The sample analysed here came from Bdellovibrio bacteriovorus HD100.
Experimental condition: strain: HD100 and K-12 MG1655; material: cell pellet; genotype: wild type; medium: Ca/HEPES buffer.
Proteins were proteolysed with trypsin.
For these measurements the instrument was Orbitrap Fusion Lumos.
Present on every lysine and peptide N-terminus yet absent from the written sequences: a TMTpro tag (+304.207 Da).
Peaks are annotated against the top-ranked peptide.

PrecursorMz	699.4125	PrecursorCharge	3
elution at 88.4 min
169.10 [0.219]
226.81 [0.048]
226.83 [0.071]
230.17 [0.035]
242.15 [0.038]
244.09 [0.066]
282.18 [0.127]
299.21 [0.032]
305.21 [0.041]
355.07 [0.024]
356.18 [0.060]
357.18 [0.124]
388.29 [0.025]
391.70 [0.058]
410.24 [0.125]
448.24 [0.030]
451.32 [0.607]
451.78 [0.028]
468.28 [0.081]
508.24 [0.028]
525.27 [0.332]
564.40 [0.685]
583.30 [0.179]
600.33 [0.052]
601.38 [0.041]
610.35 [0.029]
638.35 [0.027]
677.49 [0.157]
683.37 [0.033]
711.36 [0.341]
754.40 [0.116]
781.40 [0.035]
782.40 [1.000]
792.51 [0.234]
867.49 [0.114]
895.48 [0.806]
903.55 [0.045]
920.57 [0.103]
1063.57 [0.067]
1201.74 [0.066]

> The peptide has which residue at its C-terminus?
K = lysine.

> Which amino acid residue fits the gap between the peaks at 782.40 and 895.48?
Spacing 113.08 -> leucine or isoleucine (L/I), residue mass 113.08.

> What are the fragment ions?
169.10 (int(PA)); 242.15 (int(LQ)); 244.09 (int(DQ)); 282.18 (int(AIP)); 305.21 (whole tag); 357.18 (int(LQD)); 410.24 (int(QAIP)); 451.32 (y1); 451.78 (y5-H2O++); 468.28 (b1); 525.27 (int(PALQD)); 564.40 (y2); 583.30 (b2); 601.38 (y8++); 638.35 (int(PALQDI)); 677.49 (y3); 683.37 (a3); 711.36 (b3); 754.40 (a4); 782.40 (b4); 792.51 (y4); 867.49 (a5); 895.48 (b5); 903.55 (y5-NH3); 920.57 (y5); 1063.57 (b7); 1201.74 (y8)

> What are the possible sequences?
* YDQAIPALQDILK (near certain, 99%)